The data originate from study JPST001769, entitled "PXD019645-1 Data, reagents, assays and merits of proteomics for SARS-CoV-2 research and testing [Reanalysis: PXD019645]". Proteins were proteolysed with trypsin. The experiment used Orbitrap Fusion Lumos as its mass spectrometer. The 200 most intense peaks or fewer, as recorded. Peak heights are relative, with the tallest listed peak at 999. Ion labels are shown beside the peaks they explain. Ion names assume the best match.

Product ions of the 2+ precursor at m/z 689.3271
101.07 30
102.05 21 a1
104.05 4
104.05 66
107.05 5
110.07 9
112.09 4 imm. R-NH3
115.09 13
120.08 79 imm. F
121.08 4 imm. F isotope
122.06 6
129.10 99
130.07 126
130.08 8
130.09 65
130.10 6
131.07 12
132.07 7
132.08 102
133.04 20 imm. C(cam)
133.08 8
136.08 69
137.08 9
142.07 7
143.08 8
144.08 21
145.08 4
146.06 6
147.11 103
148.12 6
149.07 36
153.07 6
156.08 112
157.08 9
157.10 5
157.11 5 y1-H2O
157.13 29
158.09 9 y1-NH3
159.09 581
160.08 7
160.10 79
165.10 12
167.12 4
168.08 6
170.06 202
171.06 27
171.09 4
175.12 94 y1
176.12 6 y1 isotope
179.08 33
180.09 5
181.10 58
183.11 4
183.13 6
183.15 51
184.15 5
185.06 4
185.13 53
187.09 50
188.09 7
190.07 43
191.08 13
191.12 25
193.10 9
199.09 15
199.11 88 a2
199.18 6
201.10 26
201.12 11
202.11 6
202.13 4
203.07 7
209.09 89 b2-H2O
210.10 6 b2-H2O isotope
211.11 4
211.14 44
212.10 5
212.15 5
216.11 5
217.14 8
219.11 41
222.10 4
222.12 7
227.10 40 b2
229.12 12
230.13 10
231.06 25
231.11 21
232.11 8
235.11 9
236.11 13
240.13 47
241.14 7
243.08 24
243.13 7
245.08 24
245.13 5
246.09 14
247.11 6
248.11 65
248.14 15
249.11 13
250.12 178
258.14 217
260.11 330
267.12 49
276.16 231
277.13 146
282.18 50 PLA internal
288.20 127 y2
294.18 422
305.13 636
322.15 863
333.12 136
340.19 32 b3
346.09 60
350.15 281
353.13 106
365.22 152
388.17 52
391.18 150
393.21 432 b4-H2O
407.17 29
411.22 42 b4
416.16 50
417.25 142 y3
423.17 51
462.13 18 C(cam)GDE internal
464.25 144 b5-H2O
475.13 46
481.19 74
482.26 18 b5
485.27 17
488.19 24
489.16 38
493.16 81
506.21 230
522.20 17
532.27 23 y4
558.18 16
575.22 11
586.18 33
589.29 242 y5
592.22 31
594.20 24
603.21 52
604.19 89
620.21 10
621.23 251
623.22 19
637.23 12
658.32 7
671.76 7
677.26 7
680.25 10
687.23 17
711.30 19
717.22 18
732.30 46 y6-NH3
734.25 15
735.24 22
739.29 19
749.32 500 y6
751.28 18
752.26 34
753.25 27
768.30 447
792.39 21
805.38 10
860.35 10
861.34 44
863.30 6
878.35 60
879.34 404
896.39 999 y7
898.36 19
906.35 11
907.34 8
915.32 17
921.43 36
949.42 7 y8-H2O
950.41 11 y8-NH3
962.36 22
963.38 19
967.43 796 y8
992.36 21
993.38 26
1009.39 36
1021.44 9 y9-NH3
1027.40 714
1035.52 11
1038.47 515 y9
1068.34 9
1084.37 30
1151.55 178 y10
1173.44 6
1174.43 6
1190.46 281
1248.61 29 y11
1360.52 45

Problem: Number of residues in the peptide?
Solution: A total of 12 residues.

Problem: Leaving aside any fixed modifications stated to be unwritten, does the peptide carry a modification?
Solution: Yes - carbamidomethylation on C7.

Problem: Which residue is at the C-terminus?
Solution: R, arginine.

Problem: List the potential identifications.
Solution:
* EPLAAFC(cam)GDELR, probability 0.99

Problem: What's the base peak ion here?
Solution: What appears at m/z 896.39 is y7, namely the last 7 residues (FCGDELR), charge 1+.

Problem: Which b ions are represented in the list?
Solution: b2, b3, b4 and b5.